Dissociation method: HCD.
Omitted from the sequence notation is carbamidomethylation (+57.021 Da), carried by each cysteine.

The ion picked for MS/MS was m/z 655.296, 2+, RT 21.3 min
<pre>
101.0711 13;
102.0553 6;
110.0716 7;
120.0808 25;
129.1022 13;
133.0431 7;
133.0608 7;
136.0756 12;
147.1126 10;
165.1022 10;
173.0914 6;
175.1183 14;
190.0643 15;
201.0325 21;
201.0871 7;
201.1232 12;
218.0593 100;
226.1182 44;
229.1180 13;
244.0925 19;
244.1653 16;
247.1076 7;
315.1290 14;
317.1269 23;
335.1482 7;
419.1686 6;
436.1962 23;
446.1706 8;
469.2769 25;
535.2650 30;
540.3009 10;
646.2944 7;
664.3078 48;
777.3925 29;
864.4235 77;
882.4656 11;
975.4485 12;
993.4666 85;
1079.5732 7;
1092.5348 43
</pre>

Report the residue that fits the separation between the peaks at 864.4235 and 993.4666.
Observed difference: 129.0431. Matching residue: glutamate (E). Residue mass: 129.0426.

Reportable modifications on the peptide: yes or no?
The answer is no.

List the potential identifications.
GCVESLEVTCR
Chance of being right: 99%

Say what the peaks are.
y1 175.1183 | y2 335.1482 | y3 436.1962 | y4 535.2650 | y5 664.3078 | y6 777.3925 | y7 864.4235 | y8 993.4666 | y9 1092.5348 | b2 218.0593 | b3 317.1269 | b4 446.1706 | b9 975.4485 | y3-NH3 419.1686 | a2 190.0643 | int. SL 201.1232 | int. VE 229.1180 | Imm-E 102.0553 | Imm-C(cam) 133.0431

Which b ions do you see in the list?
b2, b3, b4 and b9.